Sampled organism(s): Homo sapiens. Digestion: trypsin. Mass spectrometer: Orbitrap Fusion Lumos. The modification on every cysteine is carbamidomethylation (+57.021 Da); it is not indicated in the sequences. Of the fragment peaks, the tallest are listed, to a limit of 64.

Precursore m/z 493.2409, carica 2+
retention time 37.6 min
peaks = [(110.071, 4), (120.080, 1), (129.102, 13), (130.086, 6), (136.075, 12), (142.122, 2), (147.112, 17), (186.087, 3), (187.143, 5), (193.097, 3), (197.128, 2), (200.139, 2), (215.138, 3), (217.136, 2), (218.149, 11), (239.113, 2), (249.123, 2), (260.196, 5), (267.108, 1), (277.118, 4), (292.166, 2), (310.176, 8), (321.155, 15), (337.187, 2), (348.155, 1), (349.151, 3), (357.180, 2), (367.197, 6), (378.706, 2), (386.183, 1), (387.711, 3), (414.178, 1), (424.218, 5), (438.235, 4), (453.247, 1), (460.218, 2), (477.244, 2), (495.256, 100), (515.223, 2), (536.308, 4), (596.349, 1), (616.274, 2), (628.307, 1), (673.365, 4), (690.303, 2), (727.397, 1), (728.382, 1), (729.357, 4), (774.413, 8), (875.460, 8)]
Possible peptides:
- TGAPPAPSCK, 0.35
- TFPASGGGYK at M+1, 0.30
Explained peaks under the best match:
ion	m/z
b6	495.256
y1	147.112
y6-18^2	321.155
y1-18	129.102
y1-17	130.086
b5	424.218
int(APPA)	337.187
b6-18	477.244